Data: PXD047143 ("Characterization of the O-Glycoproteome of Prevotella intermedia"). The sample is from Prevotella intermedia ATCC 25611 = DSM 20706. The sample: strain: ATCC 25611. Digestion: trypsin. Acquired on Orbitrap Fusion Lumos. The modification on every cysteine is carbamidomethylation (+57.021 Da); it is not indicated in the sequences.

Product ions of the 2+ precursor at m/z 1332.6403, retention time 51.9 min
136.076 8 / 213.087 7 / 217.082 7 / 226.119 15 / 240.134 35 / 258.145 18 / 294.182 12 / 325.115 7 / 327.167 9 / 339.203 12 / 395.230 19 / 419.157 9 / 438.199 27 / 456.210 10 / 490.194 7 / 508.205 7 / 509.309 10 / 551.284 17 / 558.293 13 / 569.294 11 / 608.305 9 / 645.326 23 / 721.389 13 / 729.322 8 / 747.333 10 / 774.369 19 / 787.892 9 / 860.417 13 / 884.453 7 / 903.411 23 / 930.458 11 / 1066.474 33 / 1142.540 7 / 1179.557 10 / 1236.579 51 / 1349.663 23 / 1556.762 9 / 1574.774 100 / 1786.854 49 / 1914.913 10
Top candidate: GSLLSEYGAPDPQLGLYEESYTFK [99%]
Error: +0.7 ppm | Bond coverage: 14 of 23 | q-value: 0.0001 | Observed mass: 2663.266 Da
Annotation:
y2	294.182
y3	395.230
y4	558.293
y5	645.326
y6	774.369
y7	903.411
y8	1066.474
y9	1179.557
y10	1236.579
y11	1349.663
y13	1574.774
y13²⁺	787.892
y15	1786.854
y17	1914.913
b3	258.145
y13-H2O	1556.762
b3-H2O	240.134
b6-H2O	569.294
b9-H2O	860.417
int(PD)	213.087
int(SE)	217.082
int(PQ)	226.119
int(PQL)	339.203
int(PDPQ)	438.199
int(PQLGL)	509.309
int(PDPQL)	551.284
int(PDPQLG)	608.305
imm. Y	136.076